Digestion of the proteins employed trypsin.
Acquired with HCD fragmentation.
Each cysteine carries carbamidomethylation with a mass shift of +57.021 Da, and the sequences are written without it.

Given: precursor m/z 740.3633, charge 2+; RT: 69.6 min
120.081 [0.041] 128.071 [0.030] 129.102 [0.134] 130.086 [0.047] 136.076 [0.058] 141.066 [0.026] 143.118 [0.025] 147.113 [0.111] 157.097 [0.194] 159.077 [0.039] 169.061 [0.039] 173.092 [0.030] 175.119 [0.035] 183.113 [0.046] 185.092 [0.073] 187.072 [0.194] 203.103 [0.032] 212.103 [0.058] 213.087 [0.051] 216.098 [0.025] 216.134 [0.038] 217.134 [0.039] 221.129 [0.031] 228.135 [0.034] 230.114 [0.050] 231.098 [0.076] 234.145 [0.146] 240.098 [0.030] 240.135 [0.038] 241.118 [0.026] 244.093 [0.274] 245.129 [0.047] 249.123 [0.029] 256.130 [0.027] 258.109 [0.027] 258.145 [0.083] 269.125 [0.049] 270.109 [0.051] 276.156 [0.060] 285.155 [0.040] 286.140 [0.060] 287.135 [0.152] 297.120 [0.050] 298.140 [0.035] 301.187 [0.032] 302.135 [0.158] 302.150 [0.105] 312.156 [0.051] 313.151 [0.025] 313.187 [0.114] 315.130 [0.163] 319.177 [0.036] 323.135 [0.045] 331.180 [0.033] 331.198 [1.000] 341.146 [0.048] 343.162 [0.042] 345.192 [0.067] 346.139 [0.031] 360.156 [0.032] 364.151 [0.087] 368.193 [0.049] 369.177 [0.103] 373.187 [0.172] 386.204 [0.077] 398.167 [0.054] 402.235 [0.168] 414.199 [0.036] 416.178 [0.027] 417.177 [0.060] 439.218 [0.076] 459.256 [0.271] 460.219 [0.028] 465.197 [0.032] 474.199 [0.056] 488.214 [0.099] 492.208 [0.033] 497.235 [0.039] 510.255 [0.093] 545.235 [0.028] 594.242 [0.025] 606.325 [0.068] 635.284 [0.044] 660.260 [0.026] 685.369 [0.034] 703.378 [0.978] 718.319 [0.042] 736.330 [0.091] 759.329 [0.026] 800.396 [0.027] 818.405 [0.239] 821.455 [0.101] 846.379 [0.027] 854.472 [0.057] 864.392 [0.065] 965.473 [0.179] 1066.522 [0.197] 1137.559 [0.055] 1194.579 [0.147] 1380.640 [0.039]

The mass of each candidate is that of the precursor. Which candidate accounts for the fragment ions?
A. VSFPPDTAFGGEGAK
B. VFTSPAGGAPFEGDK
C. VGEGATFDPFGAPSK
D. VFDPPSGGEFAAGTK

Answer: C
b and y ions that find a matching peak: 2 for A, 2 for B, 17 for C and 2 for D.

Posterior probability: 99%
Peak labels: y1 (147.113) | y2 (234.145) | y3 (331.198) | y4 (402.235) | y5 (459.256) | y6 (606.325) | y7 (703.378) | y8 (818.405) | y9 (965.473) | y10 (1066.522) | y11 (1137.559) | y12 (1194.579) | y14 (1380.640) | b2 (157.097) | b3 (286.140) | b4 (343.162) | b5 (414.199) | y1-NH3 (130.086) | y2-H2O (216.134) | y3-H2O (313.187) | y7-H2O (685.369) | y8-H2O (800.396) | b6-H2O (497.235) | b8-H2O (759.329) | a2 (129.102) | a3 (258.145) | a5 (386.204) | int GE-CO (159.077) | int GE-H2O (169.061) | int AT (173.092) | int PS (185.092) | int GE (187.072) | int GAT-H2O (212.103) | int DP (213.087) | int PF-CO (217.134) | int TF-CO (221.129) | int GAT (230.114) | int EGA-H2O (240.098) | int GEG (244.093) | int PF (245.129) | int TF (249.123) | int APS (256.130) | int EGA (258.109) | int PFG (302.150) | int GAPS (313.151) | int GEGA (315.130) | int TFD-H2O (346.139) | int FDP (360.156) | int TFD (364.151) | int PFGA (373.187) | int DPFG (417.177) | imm F (120.081)